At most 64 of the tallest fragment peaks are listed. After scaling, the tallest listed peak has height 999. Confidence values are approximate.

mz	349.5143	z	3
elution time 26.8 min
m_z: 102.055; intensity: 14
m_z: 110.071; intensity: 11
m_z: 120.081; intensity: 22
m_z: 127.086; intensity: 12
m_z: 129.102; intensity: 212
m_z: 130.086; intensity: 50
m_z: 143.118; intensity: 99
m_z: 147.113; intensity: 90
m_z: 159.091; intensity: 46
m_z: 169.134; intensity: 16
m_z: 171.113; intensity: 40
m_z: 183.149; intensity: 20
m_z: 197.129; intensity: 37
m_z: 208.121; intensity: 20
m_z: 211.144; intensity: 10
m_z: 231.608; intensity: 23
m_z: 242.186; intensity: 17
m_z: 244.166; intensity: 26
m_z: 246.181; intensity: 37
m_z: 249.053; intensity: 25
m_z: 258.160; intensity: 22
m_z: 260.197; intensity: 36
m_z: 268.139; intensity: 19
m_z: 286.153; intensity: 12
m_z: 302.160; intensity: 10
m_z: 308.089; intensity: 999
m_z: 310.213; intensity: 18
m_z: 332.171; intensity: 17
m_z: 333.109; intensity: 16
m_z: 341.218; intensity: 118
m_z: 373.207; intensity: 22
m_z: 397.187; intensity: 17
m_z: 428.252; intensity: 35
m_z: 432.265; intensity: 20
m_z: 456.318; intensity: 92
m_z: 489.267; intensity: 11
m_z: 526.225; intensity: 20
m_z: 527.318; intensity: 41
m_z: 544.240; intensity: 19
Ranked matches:
* EREEAWVK - very strong
Modified residues: none | Formula: C46H71N13O15 | Intensity explained: 25% | Residues whose order the peaks leave open: E1-R2
Fragment matches:
m_z: 102.055; intensity: 14; label: a1+
m_z: 110.071; intensity: 11; label: none
m_z: 120.081; intensity: 22; label: none
m_z: 127.086; intensity: 12; label: none
m_z: 129.102; intensity: 212; label: y1-H2O+
m_z: 130.086; intensity: 50; label: y1-NH3+
m_z: 143.118; intensity: 99; label: none
m_z: 147.113; intensity: 90; label: y1+
m_z: 159.091; intensity: 46; label: imm. W
m_z: 169.134; intensity: 16; label: none
m_z: 171.113; intensity: 40; label: none
m_z: 183.149; intensity: 20; label: none
m_z: 197.129; intensity: 37; label: none
m_z: 208.121; intensity: 20; label: y3-NH3++
m_z: 211.144; intensity: 10; label: none
m_z: 231.608; intensity: 23; label: none
m_z: 242.186; intensity: 17; label: none
m_z: 244.166; intensity: 26; label: none
m_z: 246.181; intensity: 37; label: y2+
m_z: 249.053; intensity: 25; label: none
m_z: 258.160; intensity: 22; label: a2+
m_z: 260.197; intensity: 36; label: none
m_z: 268.139; intensity: 19; label: b2-H2O+
m_z: 286.153; intensity: 12; label: b2+
m_z: 302.160; intensity: 10; label: none
m_z: 308.089; intensity: 999; label: none
m_z: 310.213; intensity: 18; label: none
m_z: 332.171; intensity: 17; label: none
m_z: 333.109; intensity: 16; label: none
m_z: 341.218; intensity: 118; label: none
m_z: 373.207; intensity: 22; label: none
m_z: 397.187; intensity: 17; label: b3-H2O+
m_z: 428.252; intensity: 35; label: none
m_z: 432.265; intensity: 20; label: y3+
m_z: 456.318; intensity: 92; label: none
m_z: 489.267; intensity: 11; label: none
m_z: 526.225; intensity: 20; label: b4-H2O+
m_z: 527.318; intensity: 41; label: none
m_z: 544.240; intensity: 19; label: b4+

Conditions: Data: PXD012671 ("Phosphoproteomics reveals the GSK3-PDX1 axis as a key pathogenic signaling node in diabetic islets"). The study's record names Homo sapiens and Mus musculus. Sample conditions: material: pancreatic islets. Digestion protease: trypsin. Spectra from Q Exactive, fragmentation method HCD.